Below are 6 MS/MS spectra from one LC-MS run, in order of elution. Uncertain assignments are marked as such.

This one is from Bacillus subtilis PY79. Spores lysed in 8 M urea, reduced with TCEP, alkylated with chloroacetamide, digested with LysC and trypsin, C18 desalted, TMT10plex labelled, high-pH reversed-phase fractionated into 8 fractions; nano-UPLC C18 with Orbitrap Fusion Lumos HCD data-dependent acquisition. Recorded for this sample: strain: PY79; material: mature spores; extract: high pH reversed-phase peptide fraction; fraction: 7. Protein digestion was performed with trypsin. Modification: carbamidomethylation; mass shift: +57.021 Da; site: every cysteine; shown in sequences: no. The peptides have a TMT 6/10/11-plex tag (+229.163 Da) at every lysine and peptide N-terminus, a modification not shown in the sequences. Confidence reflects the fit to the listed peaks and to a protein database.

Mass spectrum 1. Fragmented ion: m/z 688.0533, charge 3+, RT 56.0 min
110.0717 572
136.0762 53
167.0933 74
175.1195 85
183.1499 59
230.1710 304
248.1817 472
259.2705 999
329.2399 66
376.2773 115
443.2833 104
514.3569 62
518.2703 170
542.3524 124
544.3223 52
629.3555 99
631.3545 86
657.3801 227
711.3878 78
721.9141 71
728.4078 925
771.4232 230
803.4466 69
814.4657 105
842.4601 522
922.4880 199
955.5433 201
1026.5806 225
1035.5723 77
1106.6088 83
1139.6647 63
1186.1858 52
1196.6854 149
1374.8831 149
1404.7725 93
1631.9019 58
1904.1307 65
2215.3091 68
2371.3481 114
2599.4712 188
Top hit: VNVN(deam)GGAIALGHPIGASGAR selected as M+1
Match confidence: 0.90
PTMs: deamidation on N4
Elemental formula: C86[13C]4H150N27[15N]O27
Measured neutral mass: 2061.138 Da (M+1 peak)
Interpreted peaks: immonium H = 110.07; y1 = 175.12; cleaved tag = 230.17; b1 = 329.24; b2 = 443.28; a3 = 514.36; y6 = 518.27; b3 = 542.35; y7 = 631.35; b4 = 657.38; y8-17 = 711.39; y8 = 728.41; b6 = 771.42; a7 = 814.47; b7 = 842.46; y10 = 922.49; b8 = 955.54; b9 = 1026.58; y11 = 1035.57; y12 = 1106.61; b10 = 1139.66; b11 = 1196.69; y16 = 1404.77

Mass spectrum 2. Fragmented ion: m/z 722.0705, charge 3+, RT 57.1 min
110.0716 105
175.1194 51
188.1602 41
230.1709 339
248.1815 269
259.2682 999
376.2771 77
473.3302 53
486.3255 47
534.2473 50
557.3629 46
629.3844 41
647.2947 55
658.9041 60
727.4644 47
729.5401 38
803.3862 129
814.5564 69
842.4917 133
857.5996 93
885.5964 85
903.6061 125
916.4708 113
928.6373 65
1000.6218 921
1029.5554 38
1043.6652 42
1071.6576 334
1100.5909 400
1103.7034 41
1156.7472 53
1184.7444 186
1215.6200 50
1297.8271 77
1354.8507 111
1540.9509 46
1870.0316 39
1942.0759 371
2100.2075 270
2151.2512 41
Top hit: GKLGAN(deam)AILGVSM(ox)ACAR
Match confidence: 0.99
PTMs: deamidation on N6 and oxidation on M13
Elemental formula: C86[13C]8H164N24[15N]2O27S2
Measured neutral mass: 2163.190 Da
Interpreted peaks: y1 = 175.12; cleaved tag = 230.17; y6-64 = 647.29; b11^2+ = 727.46; a3 = 729.54; y8-64 = 803.39; b4 = 814.56; a5 = 857.60; b5 = 885.60; y9-64 = 916.47; b6 = 1000.62; y10-64 = 1029.56; a7 = 1043.67; b7 = 1071.66; y11-64 = 1100.59; a8 = 1156.75; b8 = 1184.74; y12-64 = 1215.62; b9 = 1297.83; b10 = 1354.85; b12 = 1540.95

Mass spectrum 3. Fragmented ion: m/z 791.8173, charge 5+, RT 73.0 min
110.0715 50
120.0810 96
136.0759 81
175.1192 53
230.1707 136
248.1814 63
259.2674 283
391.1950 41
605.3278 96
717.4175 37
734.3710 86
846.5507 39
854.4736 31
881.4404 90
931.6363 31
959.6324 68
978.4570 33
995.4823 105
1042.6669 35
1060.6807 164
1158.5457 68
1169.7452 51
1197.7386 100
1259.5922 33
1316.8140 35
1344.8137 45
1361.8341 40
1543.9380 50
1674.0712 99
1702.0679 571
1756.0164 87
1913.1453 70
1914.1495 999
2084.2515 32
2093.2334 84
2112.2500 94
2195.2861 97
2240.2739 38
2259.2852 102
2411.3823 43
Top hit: KTGTLTHFKPDPTM(ox)FSTTTYNFETLSER selected as M+1
Match confidence: 0.98
PTMs: oxidation on M14
Elemental formula: C169[13C]12H280N39[15N]3O54S
Measured neutral mass: 3954.050 Da (M+1 peak)
Interpreted peaks: immonium H = 110.07; immonium F = 120.08; immonium Y = 136.08; y1 = 175.12; cleaved tag = 230.17; y3 = 391.20; y5 = 605.33; internal-FKPD = 717.42; y6 = 734.37; b4 = 846.55; y7 = 881.44; a5 = 931.64; b5 = 959.63; y8-17 = 978.46; y8 = 995.48; b6-18 = 1042.67; b6 = 1060.68; y9 = 1158.55; a7 = 1169.75; b7 = 1197.74; y10 = 1259.59; a8 = 1316.81; b8 = 1344.81; a9 = 1674.07; b9 = 1702.07; b11 = 1914.15; a13 = 2084.25; b13 = 2112.25; b14-64 = 2195.29; b14 = 2259.29

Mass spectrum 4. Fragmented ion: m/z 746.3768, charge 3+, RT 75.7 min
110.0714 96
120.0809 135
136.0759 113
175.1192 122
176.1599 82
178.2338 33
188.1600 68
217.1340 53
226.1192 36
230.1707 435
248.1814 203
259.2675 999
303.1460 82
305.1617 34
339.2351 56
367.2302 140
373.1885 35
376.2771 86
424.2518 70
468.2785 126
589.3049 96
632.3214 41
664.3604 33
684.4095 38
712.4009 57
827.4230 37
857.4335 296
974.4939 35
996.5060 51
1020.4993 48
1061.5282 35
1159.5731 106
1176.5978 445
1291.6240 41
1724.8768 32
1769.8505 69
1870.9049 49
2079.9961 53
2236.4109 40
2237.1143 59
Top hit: HTPFFSN(deam)YRPQFYFR
Match confidence: 0.99
PTMs: deamidation on N7
Elemental formula: C106[13C]4H146N25[15N]O25
Measured neutral mass: 2236.109 Da
Interpreted peaks: immonium H = 110.07; immonium F = 120.08; immonium Y = 136.08; y1 = 175.12; internal-PQ = 226.12; cleaved tag = 230.17; y2-17 = 305.16; a1 = 339.24; b1 = 367.23; internal-PQF = 373.19; b2 = 468.28; y4 = 632.32; a4 = 684.41; b4 = 712.40; y6 = 857.43; y7-17 = 996.51; b7 = 1061.53; y8-17 = 1159.57; y8 = 1176.60; y9 = 1291.62; y13 = 1769.85; y14 = 1870.90; parent = 2237.11

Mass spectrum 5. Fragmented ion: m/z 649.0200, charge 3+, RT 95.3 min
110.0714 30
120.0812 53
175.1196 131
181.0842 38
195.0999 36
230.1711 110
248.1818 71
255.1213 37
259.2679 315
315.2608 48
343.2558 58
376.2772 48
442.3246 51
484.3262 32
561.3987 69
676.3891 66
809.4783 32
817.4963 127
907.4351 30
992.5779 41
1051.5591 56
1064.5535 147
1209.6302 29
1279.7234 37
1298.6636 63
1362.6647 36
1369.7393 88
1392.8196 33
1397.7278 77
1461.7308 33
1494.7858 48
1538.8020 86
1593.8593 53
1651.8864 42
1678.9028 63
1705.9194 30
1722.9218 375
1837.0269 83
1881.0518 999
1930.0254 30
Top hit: IVFM(ox)GTPDFSVPVLR + a sodium ion in place of a proton (+21.982 Da) (site open)
Match confidence: 0.90
Measured neutral mass: 1944.038 Da
Interpreted peaks: immonium F = 120.08; y1 = 175.12; cleaved tag = 230.17; a1 = 315.26; b1 = 343.26; b2 = 442.32; y4 = 484.33; a3 = 561.40; y7 = 817.50; y9 = 1051.56; y11 = 1209.63; b10-64 = 1298.66; b10 = 1362.66; b11-64 = 1397.73; b11 = 1461.73; b12-64 = 1494.79; y14-64 = 1538.80; b13-64 = 1593.86

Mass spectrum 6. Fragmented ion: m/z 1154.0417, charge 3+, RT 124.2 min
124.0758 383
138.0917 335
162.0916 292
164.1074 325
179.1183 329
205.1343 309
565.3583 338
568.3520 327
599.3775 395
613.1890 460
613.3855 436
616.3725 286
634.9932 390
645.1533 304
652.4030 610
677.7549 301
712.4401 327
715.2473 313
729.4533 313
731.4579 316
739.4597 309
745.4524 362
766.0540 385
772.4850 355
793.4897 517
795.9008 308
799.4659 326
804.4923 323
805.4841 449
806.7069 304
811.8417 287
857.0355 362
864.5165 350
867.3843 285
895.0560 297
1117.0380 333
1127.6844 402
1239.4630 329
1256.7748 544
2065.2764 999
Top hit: LTSSLQEISRVLKPSGM(ox)LIGIEAALK selected as M+2
Match confidence: 0.55
Close rivals: GAKITHMILRLFYILIILTGAELFVR (0.15)
Measured neutral mass: 3459.103 Da (M+2 peak)
Interpreted peaks, assuming the first: y10^2+ = 652.40; b5 = 731.46